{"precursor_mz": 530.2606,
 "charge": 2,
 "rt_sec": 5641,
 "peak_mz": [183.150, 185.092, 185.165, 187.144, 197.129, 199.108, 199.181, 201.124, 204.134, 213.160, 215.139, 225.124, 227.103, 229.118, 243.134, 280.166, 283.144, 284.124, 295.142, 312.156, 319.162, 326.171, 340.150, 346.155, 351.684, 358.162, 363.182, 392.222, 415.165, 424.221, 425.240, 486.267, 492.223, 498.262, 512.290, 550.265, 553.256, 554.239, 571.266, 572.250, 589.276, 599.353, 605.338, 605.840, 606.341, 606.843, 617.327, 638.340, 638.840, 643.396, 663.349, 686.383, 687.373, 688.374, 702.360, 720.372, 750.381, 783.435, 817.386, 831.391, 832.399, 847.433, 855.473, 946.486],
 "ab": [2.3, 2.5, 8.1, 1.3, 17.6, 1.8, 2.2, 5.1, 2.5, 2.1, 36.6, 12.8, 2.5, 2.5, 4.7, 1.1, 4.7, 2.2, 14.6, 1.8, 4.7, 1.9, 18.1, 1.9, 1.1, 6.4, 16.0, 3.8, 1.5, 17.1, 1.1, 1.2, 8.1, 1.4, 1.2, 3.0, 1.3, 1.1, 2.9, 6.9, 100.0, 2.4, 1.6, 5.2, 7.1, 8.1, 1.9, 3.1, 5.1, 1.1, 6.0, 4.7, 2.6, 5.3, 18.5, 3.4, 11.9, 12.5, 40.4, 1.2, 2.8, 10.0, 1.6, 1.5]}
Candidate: EIDLPEGMR (confidence 0.99)
Modifications: none
Molecular formula: C44H74N12O16S
Precursor error: +0.0 ppm
Explained intensity: 63%
Bond coverage: 5 of 8
From protein: Protein QmcA (CT0796, Q8KE93)
Residues the ladder does not order: E1-I2, G7-R9
Labelled peaks: 199.108 = internal PE-CO, 201.124 = internal ID-CO, 215.139 = a2, 225.124 = b2-H2O, 227.103 = internal PE, 229.118 = internal ID, 243.134 = b2, 284.124 = internal PEG, 295.142 = y5^2, 326.171 = internal DLP, 340.150 = b3-H2O, 346.155 = y3-NH3, 351.684 = y6^2, 358.162 = b3, 363.182 = y3, 415.165 = internal PEGM, 492.223 = y4, 571.266 = y5-H2O, 572.250 = y5-NH3, 589.276 = y5, 702.360 = y6, 817.386 = y7

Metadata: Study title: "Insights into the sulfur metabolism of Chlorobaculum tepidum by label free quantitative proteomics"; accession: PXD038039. Organism of origin: Chlorobaculum tepidum TLS. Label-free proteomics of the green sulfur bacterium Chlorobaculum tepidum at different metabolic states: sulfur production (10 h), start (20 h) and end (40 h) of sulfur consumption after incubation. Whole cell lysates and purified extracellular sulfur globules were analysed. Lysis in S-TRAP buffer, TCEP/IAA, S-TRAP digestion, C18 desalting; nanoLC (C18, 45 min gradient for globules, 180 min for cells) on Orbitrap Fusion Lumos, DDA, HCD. Recorded for this sample: material: whole cell lysate; time: 40 hours post incubation. The digest was prepared with trypsin. Fragmentation mode: HCD.